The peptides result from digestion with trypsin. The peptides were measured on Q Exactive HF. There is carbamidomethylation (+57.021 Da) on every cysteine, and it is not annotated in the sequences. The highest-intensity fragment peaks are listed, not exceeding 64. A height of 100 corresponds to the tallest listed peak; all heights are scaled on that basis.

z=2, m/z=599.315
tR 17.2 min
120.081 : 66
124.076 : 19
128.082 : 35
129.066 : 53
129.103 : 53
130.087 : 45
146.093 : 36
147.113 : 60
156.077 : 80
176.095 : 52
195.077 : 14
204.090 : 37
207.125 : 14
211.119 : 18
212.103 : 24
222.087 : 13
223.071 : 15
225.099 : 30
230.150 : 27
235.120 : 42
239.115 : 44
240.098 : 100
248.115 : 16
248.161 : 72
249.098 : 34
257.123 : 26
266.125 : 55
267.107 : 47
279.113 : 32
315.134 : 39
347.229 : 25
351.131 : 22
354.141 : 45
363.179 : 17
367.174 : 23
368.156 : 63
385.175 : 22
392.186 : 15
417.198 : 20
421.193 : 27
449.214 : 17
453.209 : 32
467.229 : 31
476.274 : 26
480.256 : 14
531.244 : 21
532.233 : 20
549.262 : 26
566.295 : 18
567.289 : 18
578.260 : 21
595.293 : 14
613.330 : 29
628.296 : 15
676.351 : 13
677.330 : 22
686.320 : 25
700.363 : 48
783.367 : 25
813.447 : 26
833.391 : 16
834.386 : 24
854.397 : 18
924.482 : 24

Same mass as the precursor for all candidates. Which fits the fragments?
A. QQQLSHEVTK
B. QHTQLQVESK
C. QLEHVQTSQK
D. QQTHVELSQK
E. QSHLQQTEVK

QQQLSHEVTK, candidate A. Matched ions (b and y): 8 for A, 3 for B, 1 for C, 2 for D and 2 for E.

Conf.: confident
Peak labels: y1-H2O = 129.103; y1-NH3 = 130.087; y1 = 147.113; y2-H2O = 230.150; b2-H2O = 239.115; b2-NH3 = 240.098; y2 = 248.161; b2 = 257.123; y3 = 347.229; internal SHE = 354.141; b3-H2O = 367.174; b3-NH3 = 368.156; b7-H2O^2 = 417.198; internal SHEV = 453.209; b8-NH3^2 = 467.229; y4 = 476.274; b4-H2O = 480.256; b5-H2O = 567.289; y5 = 613.330; y6 = 700.363; y7 = 813.447; b7-H2O = 833.391; y8-NH3 = 924.482